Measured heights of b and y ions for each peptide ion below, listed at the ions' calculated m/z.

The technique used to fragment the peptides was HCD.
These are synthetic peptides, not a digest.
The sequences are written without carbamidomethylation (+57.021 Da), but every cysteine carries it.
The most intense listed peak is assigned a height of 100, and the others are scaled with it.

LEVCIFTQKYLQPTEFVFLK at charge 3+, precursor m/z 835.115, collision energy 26
[147.1128,5] <y1>
[243.1339,65] <b2>
[260.1969,4] <y2>
[342.2024,19] <b3>
[407.2653,9] <y3>
[490.7762,35] <y8^2+>
[502.2330,17] <b4>
[506.3337,3] <y4>
[554.8055,3] <y9^2+>
[615.3171,13] <b5>
[641.8287,13] <b10^2+>
[653.4021,5] <y5>
[698.3707,8] <b11^2+>
[756.9267,6] <y12^2+>
[762.4000,23] <b12^2+>
[782.4447,6] <y6>
[820.9560,9] <y13^2+>
[863.4332,4] <b7>
[871.4798,26] <y14^2+>
[883.4924,6] <y7>
[945.0140,56] <y15^2+>
[980.5452,100] <y8>
[991.4918,5] <b8>
[1001.5560,28] <y16^2+>
[1081.5714,49] <y17^2+>
[1108.6038,18] <y9>
[1119.5867,4] <b9>
[1122.5741,5] <b18^2+>
[1131.1056,33] <y18^2+>
[1195.6268,5] <y19^2+>
[1221.6877,9] <y10>
[1282.6500,9] <b10>
[1384.7511,5] <y11>
[1395.7341,8] <b11>
[1523.7926,6] <b12>

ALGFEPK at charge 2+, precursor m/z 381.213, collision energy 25
[147.1128,1] <y1>
[185.1284,18] <b2>
[242.1499,1] <b3>
[244.1656,42] <y2>
[345.6947,6] <y6^2+>
[373.2082,2] <y3>
[520.2766,4] <y4>
[577.2980,100] <y5>
[690.3821,6] <y6>

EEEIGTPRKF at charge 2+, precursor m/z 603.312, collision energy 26
[166.0863,2] <y1>
[259.0925,20] <b2>
[294.1812,2] <y2>
[353.2057,2] <y6^2+>
[388.1351,46] <b3>
[409.7478,11] <y7^2+>
[450.2823,1] <y3>
[474.2691,30] <y8^2+>
[501.2191,7] <b4>
[520.7722,7] <b9^2+>
[538.7904,14] <y9^2+>
[547.3351,43] <y4>
[558.2406,3] <b5>
[648.3828,14] <y5>
[659.2883,4] <b6>
[705.4042,100] <y6>
[818.4883,28] <y7>
[947.5309,18] <y8>

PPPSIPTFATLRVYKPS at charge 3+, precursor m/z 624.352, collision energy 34
[106.0499,5] <y1>
[195.1128,15] <b2>
[203.1026,100] <y2>
[292.1656,3] <b3>
[331.1976,7] <y3>
[379.1976,2] <b4>
[492.2816,6] <b5>
[589.3344,11] <b6>
[591.3375,5] <y10^2+>
[593.3293,2] <y5>
[641.8613,2] <y11^2+>
[689.3981,2] <b13^2+>
[690.3821,49] <b7>
[746.9297,5] <y13^2+>
[749.4304,2] <y6>
[770.9297,2] <b14^2+>
[790.4457,6] <y14^2+>
[834.9772,11] <b15^2+>
[838.9722,18] <y15^2+>
[862.5145,1] <y7>
[887.4985,16] <y16^2+>
[908.4876,3] <b9>
[963.5622,4] <y8>
[1009.5353,2] <b10>
[1034.5994,6] <y9>
[1181.6677,4] <y10>
[1282.7155,3] <y11>
[1377.7889,2] <b13>
[1379.7682,18] <y12>

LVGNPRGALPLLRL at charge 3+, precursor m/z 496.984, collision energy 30
[213.1598,5] <b2>
[306.2156,4] <y5^2+>
[401.2871,1] <y3>
[514.3712,1] <y4>
[553.3638,5] <y10^2+>
[610.3853,2] <y11^2+>
[611.4239,6] <y5>
[638.8961,100] <y12^2+>
[688.4302,28] <y13^2+>
[765.4366,1] <b8>
[878.5207,1] <b9>

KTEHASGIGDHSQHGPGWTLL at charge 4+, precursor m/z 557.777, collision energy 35
[132.1019,100] <y1>
[230.1499,5] <b2>
[245.1860,49] <y2>
[248.6293,7] <b4^2+>
[327.6639,4] <b6^2+>
[359.1925,9] <b3>
[412.7167,5] <b8^2+>
[441.2274,3] <b9^2+>
[495.8992,8] <b14^3+>
[496.2514,27] <b4>
[498.7409,8] <b10^2+>
[514.9063,24] <b15^3+>
[547.2573,8] <b16^3+>
[566.2644,61] <b17^3+>
[567.2703,35] <b11^2+>
[610.7864,6] <b12^2+>
[628.2908,24] <b18^3+>
[654.3206,5] <b6>
[661.9734,24] <b19^3+>
[674.8157,17] <b13^2+>
[711.3420,10] <b7>
[743.3451,27] <b14^2+>
[771.8558,49] <b15^2+>
[824.4261,9] <b8>
[848.8929,29] <b17^2+>
[941.9326,10] <b18^2+>
[996.4745,18] <b10>
[1348.6240,4] <b13>

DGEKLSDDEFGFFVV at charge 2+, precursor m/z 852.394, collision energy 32
[118.0863,3] <y1>
[173.0557,3] <b2>
[217.1547,43] <y2>
[302.0983,5] <b3>
[364.2231,5] <y3>
[430.1932,6] <b4>
[495.2065,7] <b9^2+>
[543.2773,15] <b5>
[568.7407,7] <b10^2+>
[597.2515,31] <b11^2+>
[630.3093,9] <b6>
[670.7857,8] <b12^2+>
[744.3199,2] <b13^2+>
[745.3363,8] <b7>
[860.3632,11] <b8>
[989.4058,42] <b9>
[1136.4742,13] <b10>
[1193.4957,100] <b11>
[1340.5641,52] <b12>
[1487.6326,14] <b13>

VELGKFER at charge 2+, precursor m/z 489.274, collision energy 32
[175.1190,15] <y1>
[229.1183,78] <b2>
[290.1661,5] <y4^2+>
[304.1616,5] <y2>
[318.6768,12] <y5^2+>
[342.2024,3] <b3>
[375.2189,65] <y6^2+>
[399.2238,1] <b4>
[439.7402,29] <y7^2+>
[451.2299,26] <y3>
[579.3250,14] <y4>
[636.3464,90] <y5>
[749.4304,100] <y6>
[803.4298,1] <b7>
[878.4730,25] <y7>

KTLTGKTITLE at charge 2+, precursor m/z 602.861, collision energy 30
[148.0604,100] <y1>
[230.1499,22] <b2>
[261.1445,50] <y2>
[343.2340,17] <b3>
[362.1922,17] <y3>
[444.2816,13] <b4>
[472.7924,9] <b9^2+>
[501.3031,19] <b5>
[529.3344,35] <b10^2+>
[629.3981,11] <b6>
[730.4457,6] <b7>
[761.4404,26] <y7>
[843.5298,30] <b8>
[862.4880,35] <y8>
[944.5775,26] <b9>
[975.5721,41] <y9>
[1057.6616,7] <b10>
[1076.6198,33] <y10>

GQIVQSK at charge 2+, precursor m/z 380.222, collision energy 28
[147.1128,19] <y1>
[186.0873,82] <b2>
[231.1396,3] <y4^2+>
[234.1448,33] <y2>
[287.6816,2] <y5^2+>
[299.1714,8] <b3>
[362.2034,28] <y3>
[461.2718,69] <y4>
[574.3559,100] <y5>
[613.3304,2] <b6>

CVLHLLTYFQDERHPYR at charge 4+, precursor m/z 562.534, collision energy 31
[175.1190,17] <y1>
[218.1212,7] <y3^2+>
[255.6283,8] <b4^2+>
[260.1064,11] <b2>
[312.1703,12] <b5^2+>
[338.1823,2] <y2>
[364.7012,8] <y5^2+>
[368.7124,2] <b6^2+>
[373.1904,4] <b3>
[416.5354,6] <y9^3+>
[419.2362,2] <b7^2+>
[429.2225,58] <y6^2+>
[435.2350,11] <y3>
[470.8898,8] <y10^3+>
[486.7359,16] <y7^2+>
[504.5724,1] <y11^3+>
[510.2493,35] <b4>
[550.7653,42] <y8^2+>
[572.2939,8] <y4>
[574.3021,2] <b9^2+>
[623.3334,34] <b5>
[624.2994,92] <y9^2+>
[625.6481,19] <y14^3+>
[663.3428,9] <y15^3+>
[696.3655,2] <y16^3+>
[705.8311,68] <y10^2+>
[736.4174,13] <b6>
[756.3549,100] <y11^2+>
[812.8970,43] <y12^2+>
[837.4651,11] <b7>
[869.4390,26] <y13^2+>
[1000.5284,2] <b8>

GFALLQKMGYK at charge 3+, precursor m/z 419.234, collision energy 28
[147.1128,11] <y1>
[205.0972,29] <b2>
[276.1343,8] <b3>
[310.1761,3] <y2>
[313.6702,1] <y5^2+>
[367.1976,9] <y3>
[377.6995,4] <y6^2+>
[389.2183,1] <b4>
[434.2415,50] <y7^2+>
[490.7835,40] <y8^2+>
[498.2381,16] <y4>
[526.3021,100] <y9^2+>
[599.8363,1] <y10^2+>
[626.3331,21] <y5>
[754.3916,26] <y6>
[867.4757,35] <y7>